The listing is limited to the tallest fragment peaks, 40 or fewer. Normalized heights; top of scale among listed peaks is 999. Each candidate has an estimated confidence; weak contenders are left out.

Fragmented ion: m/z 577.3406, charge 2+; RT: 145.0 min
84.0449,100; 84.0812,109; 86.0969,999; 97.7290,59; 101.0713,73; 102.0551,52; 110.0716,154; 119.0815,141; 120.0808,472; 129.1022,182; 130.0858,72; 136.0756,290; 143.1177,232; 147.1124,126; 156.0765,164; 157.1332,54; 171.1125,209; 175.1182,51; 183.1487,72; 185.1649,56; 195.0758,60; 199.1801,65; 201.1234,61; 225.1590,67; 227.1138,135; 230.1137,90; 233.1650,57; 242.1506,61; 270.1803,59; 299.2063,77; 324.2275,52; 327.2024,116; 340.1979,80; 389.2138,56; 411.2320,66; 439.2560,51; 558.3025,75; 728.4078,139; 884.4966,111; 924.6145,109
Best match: GLVGVGLFALAH, 99%
Formula: C55H88N14O13 | Calculated monoisotopic mass: 1152.6655 Da | Cleavages seen: 9 of 11 | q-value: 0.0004 | Protein: ER membrane protein complex subunit 5 (Mmgt1, Q8K273) | Residues: 8-19 | Species: Mus musculus | Order taken from the database: G1-L2, G6-L7
Labelled peaks: 86.0969: immonium L/I, 110.0716: immonium H, 120.0808: immonium F, 143.1177: a2, 156.0765: y1, 171.1125: b2, 227.1138: y2, 270.1803: b3, 299.2063: a4, 327.2024: b4, 340.1979: y3, 411.2320: y4, 558.3025: y5, 728.4078: y7, 884.4966: y9

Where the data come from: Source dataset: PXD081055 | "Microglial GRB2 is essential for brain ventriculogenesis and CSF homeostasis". The sample was taken from Mus musculus. The sample: material: whole brain; genotype: wild type (Grb2 fl/fl control). The sample was digested using trypsin. Tandem mass spectra were obtained on Q Exactive Plus by means of HCD fragmentation.